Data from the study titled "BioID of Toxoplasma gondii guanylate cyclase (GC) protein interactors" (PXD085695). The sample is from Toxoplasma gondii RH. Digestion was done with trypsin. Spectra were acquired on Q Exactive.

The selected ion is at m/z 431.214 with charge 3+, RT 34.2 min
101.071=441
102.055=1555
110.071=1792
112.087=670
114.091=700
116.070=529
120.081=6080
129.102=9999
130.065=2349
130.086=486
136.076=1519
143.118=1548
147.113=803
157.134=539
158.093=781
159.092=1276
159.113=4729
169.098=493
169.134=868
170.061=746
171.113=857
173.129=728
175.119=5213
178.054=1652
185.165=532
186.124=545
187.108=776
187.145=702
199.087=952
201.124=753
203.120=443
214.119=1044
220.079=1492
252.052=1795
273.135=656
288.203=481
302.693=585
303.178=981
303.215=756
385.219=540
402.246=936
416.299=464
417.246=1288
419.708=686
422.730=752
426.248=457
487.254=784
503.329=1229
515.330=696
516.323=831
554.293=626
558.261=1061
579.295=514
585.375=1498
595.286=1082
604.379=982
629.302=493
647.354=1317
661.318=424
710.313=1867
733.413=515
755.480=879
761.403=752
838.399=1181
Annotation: {"y1+ +R": 175.119, "y2+ +K": 303.215, "y3+ +L": 416.299, "y4+ +S": 503.329, "y5+ +T": 604.379, "y5++": 302.693, "y1-NH3+": 158.093, "y7-H2O++": 422.730, "y8-H2O++": 487.254, "a2+": 273.135, "E immonium": 102.055, "R-NH3 immonium": 112.087, "W immonium": 159.092}
Assignment: NWEEETSLKR [near certain]
PTMs: none | Elemental formula: C55H86N16O20 | Bonds covered: 5 of 9 | Observed mass: 1290.620 Da